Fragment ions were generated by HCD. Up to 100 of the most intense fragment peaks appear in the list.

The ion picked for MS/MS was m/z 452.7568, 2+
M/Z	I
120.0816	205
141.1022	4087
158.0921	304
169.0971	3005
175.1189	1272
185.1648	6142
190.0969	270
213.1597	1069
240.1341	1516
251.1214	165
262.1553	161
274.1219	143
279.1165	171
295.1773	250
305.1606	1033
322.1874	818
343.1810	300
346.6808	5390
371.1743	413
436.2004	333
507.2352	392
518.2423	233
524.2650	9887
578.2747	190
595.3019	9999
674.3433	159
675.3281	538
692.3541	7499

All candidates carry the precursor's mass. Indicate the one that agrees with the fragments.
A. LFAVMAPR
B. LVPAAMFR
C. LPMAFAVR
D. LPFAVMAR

B, namely LVPAAMFR.

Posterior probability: 99%
Fragment matches: 120.08 = Imm-F; 141.10 = PA-CO internal; 158.09 = y1-NH3; 169.10 = PA internal; 175.12 = y1; 185.16 = a2; 213.16 = b2; 240.13 = PAA internal; 251.12 = MF-CO internal; 274.12 = AAM internal; 279.12 = MF internal; 305.16 = y2-NH3; 322.19 = y2; 346.68 = y6^2+; 371.17 = PAAM internal; 436.20 = y3-NH3; 507.24 = y4-NH3; 518.24 = PAAMF internal; 524.27 = y4; 578.27 = y5-NH3; 595.30 = y5; 675.33 = y6-NH3; 692.35 = y6